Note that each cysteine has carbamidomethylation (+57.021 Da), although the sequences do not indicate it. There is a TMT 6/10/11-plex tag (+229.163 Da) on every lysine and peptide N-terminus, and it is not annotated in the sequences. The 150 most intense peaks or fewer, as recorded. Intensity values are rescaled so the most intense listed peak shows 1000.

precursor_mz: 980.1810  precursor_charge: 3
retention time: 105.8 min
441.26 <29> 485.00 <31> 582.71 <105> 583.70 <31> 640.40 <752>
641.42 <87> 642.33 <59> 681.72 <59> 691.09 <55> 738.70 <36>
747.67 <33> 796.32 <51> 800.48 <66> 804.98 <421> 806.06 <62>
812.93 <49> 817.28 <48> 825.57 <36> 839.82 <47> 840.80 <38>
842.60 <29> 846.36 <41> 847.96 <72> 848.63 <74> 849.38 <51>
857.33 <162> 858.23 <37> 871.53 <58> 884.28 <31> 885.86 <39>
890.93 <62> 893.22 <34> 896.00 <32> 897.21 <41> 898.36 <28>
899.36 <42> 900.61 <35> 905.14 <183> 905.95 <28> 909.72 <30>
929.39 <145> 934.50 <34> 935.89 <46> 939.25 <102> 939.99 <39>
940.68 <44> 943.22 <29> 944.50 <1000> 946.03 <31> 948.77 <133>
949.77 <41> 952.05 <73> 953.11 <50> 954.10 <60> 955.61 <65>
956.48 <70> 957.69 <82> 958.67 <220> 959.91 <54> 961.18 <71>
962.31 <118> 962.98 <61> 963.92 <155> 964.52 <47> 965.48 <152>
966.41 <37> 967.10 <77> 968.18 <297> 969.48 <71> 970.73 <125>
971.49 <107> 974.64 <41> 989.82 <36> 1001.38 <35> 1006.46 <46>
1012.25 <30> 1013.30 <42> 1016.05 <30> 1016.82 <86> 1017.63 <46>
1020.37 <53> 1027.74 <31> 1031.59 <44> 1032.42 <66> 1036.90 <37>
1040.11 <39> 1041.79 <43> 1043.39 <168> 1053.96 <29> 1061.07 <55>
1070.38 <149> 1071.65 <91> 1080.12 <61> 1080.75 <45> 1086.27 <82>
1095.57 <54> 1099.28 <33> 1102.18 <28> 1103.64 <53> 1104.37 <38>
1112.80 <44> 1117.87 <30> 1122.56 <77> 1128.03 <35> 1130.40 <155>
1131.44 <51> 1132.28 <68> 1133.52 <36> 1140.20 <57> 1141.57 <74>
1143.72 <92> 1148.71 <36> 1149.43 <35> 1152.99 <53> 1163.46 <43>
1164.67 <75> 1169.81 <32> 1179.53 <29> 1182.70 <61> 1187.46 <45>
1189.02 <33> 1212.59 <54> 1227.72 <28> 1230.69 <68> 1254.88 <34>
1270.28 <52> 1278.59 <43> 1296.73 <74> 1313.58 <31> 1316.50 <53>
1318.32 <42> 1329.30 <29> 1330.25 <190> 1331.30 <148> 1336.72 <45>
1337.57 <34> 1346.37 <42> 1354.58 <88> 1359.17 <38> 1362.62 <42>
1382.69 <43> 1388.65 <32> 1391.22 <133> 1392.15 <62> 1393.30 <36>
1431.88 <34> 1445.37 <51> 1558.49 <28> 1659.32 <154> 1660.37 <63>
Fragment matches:
| m/z | ion |
|---|---|
| 582.71 | b7++ |
| 640.40 | b8++ |
| 804.98 | b11++ |
| 857.33 | y8 |
| 858.23 | y8 isotope |
| 905.14 | b13++ |
| 939.25 | y9-NH3 or b14-H2O++ |
| 948.77 | b14++ |
| 1043.39 | y10 |
| 1070.38 | b17++ |
| 1130.40 | y11 |
| 1131.44 | y11 isotope |
| 1330.25 | y13 |
| 1331.30 | y13 isotope |
| 1354.58 | b22++ |
| 1445.37 | y14 |
| 1558.49 | y15 |
Best hit: PNGIKPVDTLDSLSSVGSAYCSGR
Conf.: 99%
Mass error: -2.0 ppm | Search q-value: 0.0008 | Protein: Triple functional domain (PTPRF interacting) (Trio, A0A2I3BRF7) | Taxon: Mus musculus | Precursor neutral mass: 2937.521 Da

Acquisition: Species in the dataset: Homo sapiens and Mus musculus. Conditions of this sample: material: hippocampus; tmt channels: Ubqln2 knockout and wild type littermates mixed; method: TMT10-plex SPS-MS3, Orbitrap Fusion; fraction: 1. Proteins were subjected to digestion with trypsin. Ions fragmented via CID. Fragments were measured at unit resolution, so match them within 0.5 m/z.